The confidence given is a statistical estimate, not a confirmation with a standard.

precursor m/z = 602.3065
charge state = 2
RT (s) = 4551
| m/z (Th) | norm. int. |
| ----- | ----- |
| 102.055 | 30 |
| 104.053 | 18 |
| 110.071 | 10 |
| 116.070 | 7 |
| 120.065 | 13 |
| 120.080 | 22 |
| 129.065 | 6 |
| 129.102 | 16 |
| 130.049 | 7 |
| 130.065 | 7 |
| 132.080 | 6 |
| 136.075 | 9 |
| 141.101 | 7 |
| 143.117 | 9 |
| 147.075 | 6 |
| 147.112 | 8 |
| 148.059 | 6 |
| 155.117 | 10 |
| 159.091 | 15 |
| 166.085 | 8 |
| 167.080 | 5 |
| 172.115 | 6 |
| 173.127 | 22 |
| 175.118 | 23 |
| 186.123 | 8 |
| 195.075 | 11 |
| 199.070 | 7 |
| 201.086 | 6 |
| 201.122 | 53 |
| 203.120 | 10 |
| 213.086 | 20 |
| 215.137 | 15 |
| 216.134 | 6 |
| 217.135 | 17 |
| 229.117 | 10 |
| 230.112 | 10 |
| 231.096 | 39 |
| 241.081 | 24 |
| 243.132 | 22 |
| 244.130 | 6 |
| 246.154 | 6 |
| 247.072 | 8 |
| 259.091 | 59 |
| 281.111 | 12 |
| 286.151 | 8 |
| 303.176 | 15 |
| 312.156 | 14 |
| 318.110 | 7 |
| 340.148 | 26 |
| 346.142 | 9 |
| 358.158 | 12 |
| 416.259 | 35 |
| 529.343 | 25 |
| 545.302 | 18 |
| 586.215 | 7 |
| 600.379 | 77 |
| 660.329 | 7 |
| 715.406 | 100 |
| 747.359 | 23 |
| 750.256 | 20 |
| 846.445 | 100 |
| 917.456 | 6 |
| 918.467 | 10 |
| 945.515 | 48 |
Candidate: EEVMDAIIQR
Confidence: 0.99
Other contenders: none found
Elemental formula: C50H86N14O18S
Precursor mass error: +1.6 ppm
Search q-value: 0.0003
Neutral mass: 1202.598 Da
Order not shown by the fragments: none
Fragment annotation: y1 +R 175.118; y2 +Q 303.176; y3 +I 416.259; y4 +I 529.343; y5 +A 600.379; y6 +D 715.406; y7 +M 846.445; y8 +V 945.515; b2 +EE 259.091; b3 +V 358.158; y2-17 286.151; b2-18 241.081; b3-18 340.148; b5-18 586.215; a1 102.055; a2 231.096; int. EV-28 201.122; int. EV 229.117; int. MD 247.072; int. MDA 318.110; int. VMD 346.142; imm(M) 104.053

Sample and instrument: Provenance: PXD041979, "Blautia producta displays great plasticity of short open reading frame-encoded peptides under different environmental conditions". Species of origin: Blautia producta ATCC 27340 = DSM 2950. Recorded for this sample: strain: DSM 2950; genome: CP039126; material: cells; time: exponential phase; medium: YCFA; extract: low-molecular-weight fraction, basic depletion (ACN/TEAB). The proteins were cleaved with trypsin. These are HCD spectra.